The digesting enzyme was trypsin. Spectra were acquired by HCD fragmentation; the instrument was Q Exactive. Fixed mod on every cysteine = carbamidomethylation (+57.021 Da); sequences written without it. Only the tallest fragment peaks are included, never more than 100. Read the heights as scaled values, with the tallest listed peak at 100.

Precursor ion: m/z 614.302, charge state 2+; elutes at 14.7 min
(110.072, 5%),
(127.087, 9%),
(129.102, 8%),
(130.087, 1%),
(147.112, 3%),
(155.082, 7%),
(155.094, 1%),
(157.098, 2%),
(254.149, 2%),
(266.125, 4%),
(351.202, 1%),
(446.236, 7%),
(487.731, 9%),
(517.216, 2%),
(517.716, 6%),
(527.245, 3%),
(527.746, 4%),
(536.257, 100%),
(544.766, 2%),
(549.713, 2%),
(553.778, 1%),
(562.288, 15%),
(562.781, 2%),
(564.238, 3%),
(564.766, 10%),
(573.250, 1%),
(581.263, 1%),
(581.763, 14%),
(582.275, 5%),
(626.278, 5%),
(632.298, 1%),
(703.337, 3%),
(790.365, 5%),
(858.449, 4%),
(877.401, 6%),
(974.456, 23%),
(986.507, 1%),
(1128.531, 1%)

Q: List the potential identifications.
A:
* VGPPSSAADQGNK [0.99]

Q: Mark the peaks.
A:
* 127.087 = internal-GP-CO
* 129.102 = a2
* 130.087 = y1-NH3
* 147.112 = y1
* 155.082 = internal-GP
* 157.098 = b2
* 254.149 = b3
* 351.202 = b4
* 446.236 = y4
* 487.731 = y10(2+)
* 527.245 = y11-H2O(2+)
* 527.746 = y11-NH3(2+)
* 536.257 = y11(2+)
* 564.766 = y12(2+)
* 632.298 = y6
* 703.337 = y7
* 790.365 = y8
* 877.401 = y9
* 974.456 = y10
* 1128.531 = y12